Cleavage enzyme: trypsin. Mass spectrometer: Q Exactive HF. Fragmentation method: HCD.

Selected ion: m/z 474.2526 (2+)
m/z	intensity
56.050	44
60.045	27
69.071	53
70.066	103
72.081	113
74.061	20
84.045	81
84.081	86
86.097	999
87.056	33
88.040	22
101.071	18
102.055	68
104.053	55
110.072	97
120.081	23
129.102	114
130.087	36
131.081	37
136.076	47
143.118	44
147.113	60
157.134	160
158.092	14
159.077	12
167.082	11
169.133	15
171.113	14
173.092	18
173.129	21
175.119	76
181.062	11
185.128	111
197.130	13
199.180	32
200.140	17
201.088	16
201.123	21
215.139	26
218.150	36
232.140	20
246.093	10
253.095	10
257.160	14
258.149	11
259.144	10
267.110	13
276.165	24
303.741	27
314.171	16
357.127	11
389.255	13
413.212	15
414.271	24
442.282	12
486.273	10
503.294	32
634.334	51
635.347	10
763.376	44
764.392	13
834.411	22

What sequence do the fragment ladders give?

The precursor is at m/z 474.2526, its charge is 2+, and its neutral mass is 946.491 Da.

y series from the C-terminal end, starting value H2O + H+ (19.018):
y1 175.119: +156.101 = R
y2 276.165: +101.046 = T
y4 503.294: +227.129 = perhaps A + R, or L/I + N, or Q + V (order unknown)
y5 634.334: +131.040 = M
y6 763.376: +129.042 = E
y7 834.411: +71.035 = A
The whole peptide (MH+) lies 113.09 above the last y ion, matching L/I

Here is the b series, read from the N-terminus and starting from a proton (1.007):
b2 185.128: +184.121 = perhaps A + L/I (order unknown)
b3 314.171: +129.043 = E

Reading, N- to C-terminus: LAEM[227.129 Da]TR (unresolved stretches are given as masses). Each L may be isoleucine.

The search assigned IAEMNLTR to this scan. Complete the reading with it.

Gap 227.129 -> NL (227.127)
Total: 946.491 Da calculated, 946.491 Da from the precursor.

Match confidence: confident
Labelled peaks: 74.061 -> immonium T, 84.045 -> immonium E-H2O, 86.097 -> immonium L/I, 87.056 -> immonium N, 102.055 -> immonium E, 104.053 -> immonium M, 157.134 -> a2+, 158.092 -> y1-NH3+, 173.092 -> int AE-CO, 175.119 -> y1+, 185.128 -> b2+, 197.130 -> int LT-H2O, 201.088 -> int AE, 215.139 -> int LT, 246.093 -> int MN, 276.165 -> y2+, 314.171 -> b3+, 503.294 -> y4+, 634.334 -> y5+, 763.376 -> y6+, 834.411 -> y7+